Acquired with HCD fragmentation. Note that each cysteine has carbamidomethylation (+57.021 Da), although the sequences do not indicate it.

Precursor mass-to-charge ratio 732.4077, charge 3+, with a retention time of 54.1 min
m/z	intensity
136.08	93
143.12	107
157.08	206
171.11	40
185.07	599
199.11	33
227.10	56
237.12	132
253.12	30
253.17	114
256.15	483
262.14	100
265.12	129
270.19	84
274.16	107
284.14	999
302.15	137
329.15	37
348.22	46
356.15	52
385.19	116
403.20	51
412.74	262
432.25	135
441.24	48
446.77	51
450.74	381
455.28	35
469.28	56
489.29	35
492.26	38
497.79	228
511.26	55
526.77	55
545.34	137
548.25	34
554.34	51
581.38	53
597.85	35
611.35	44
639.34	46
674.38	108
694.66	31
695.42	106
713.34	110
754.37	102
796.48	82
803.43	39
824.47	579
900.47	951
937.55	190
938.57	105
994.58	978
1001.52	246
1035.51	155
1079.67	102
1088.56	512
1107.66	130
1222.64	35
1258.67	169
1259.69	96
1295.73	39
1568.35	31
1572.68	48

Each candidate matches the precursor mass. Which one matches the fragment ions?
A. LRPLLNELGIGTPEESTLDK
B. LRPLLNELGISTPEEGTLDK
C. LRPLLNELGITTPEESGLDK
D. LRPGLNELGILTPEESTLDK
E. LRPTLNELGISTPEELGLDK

The answer is E.

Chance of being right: 99%
Marked peaks: 143.12 [int. LG-CO]; 171.11 [int. LG]; 199.11 [int. PT]; 227.10 [int. PE]; 253.17 [b2-NH3]; 262.14 [y2]; 270.19 [b2]; 348.22 [b6++]; 356.15 [int. PEE]; 412.74 [b7++]; 432.25 [y4]; 450.74 [y8++]; 469.28 [b8++]; 492.26 [y9-H2O++]; 497.79 [b9++]; 545.34 [y5]; 554.34 [b10++]; 581.38 [b5]; 597.85 [b11++]; 639.34 [int. PEELGL]; 674.38 [y6]; 695.42 [b6]; 796.48 [a7]; 803.43 [y7]; 824.47 [b7]; 900.47 [y8]; 937.55 [b8]; 994.58 [b9]; 1001.52 [y9]; 1079.67 [a10]; 1088.56 [y10]; 1107.66 [b10]; 1258.67 [y12]; 1295.73 [b12]